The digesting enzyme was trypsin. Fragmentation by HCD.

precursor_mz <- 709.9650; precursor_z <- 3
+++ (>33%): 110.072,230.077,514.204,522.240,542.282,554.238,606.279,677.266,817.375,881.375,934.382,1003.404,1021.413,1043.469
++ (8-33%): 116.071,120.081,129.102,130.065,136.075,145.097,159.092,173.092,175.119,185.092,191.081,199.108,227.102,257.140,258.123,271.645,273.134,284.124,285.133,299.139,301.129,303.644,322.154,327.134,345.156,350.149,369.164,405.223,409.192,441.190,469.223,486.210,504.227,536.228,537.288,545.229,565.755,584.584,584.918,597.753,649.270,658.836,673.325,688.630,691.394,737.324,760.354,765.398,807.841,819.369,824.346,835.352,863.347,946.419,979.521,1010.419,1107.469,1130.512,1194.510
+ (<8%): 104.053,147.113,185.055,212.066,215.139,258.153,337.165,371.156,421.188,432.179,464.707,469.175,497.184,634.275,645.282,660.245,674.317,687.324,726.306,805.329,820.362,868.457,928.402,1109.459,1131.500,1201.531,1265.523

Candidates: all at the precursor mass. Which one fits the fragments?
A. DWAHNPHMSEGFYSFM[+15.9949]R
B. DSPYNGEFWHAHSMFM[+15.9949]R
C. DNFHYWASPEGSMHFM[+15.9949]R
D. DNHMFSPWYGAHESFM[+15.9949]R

Candidate C. Tally of matched b and y ions: 3 for A, 4 for B, 24 for C and 5 for D.

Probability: 99%
Labelled peaks:
110.072: imm H
554.238: y9²⁺
514.204: b4
677.266: b5
817.375: y7-CH4SO
1043.469: y9-CH4SO
522.240: y9-CH4SO²⁺
881.375: y7
542.282: y4-CH4SO
230.077: b2
606.279: y4
934.382: b7
1003.404: b8-H2O
1021.413: b8
1107.469: y9
863.347: b6
227.102: int PE
136.075: imm Y
486.210: a4
301.129: int HY
946.419: y8-CH4SO
441.190: y7²⁺
597.753: y10²⁺
199.108: int PE-CO
175.119: y1
303.644: y4²⁺
405.223: y3-CH4SO
1010.419: y8
322.154: y2
350.149: int YW
649.270: a5
673.325: y5-CH4SO
271.645: y4-CH4SO²⁺
760.354: y6-CH4SO
469.223: y3
565.755: y10-CH4SO²⁺
120.081: imm F
285.133: int FH
159.092: imm W
409.192: y7-CH4SO²⁺
584.918: y14³⁺ iso1
284.124: int PEG
824.346: y6
273.134: int HY-CO
835.352: a6
1194.510: y10
545.229: y9-H2O²⁺
584.584: y14³⁺
345.156: int WAS
737.324: y5
185.092: int SP
807.841: y13²⁺
257.140: int FH-CO
369.164: y5²⁺
258.123: int WA
688.630: parent-CH4SO³⁺
212.066: b2-H2O
660.245: b5-NH3
726.306: y12²⁺
104.053: imm M
258.153: y2-CH4SO
421.188: int YWA
371.156: int SPEG
432.179: b6²⁺
337.165: y5-CH4SO²⁺
634.275: int FHYW